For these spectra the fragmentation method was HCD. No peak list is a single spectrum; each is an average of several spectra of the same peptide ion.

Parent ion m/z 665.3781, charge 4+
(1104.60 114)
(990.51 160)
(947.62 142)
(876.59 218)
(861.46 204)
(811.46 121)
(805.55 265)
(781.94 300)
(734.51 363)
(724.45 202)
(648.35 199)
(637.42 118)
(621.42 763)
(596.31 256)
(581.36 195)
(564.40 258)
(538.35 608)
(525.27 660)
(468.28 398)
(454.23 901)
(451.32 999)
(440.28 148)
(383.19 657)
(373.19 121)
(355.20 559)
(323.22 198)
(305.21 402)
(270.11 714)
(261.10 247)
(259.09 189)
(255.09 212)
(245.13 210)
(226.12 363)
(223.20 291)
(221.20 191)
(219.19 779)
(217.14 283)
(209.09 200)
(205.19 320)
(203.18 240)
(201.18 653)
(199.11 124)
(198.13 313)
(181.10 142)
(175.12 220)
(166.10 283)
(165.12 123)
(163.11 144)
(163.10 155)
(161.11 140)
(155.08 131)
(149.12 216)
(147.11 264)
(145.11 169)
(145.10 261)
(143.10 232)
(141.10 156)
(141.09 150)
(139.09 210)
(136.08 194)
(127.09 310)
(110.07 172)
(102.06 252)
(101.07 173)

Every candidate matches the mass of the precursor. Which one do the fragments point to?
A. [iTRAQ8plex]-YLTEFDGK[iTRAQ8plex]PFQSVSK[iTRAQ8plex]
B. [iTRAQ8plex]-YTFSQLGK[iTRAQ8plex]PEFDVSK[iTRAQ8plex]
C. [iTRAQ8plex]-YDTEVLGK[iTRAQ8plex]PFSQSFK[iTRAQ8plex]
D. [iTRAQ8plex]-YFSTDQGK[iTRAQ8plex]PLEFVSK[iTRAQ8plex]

(A)

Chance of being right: 99%
Peak assignments: {"Q immonium": 101.07, "E immonium": 102.06, "Y immonium": 136.08, "whole tag": 305.21, "a1": 440.28, "y1": 451.32, "b1": 468.28, "y2": 538.35, "b2": 581.36, "y3": 637.42, "y4": 724.45, "b8^2+": 781.94, "b4": 811.46, "b14^2+": 1104.60}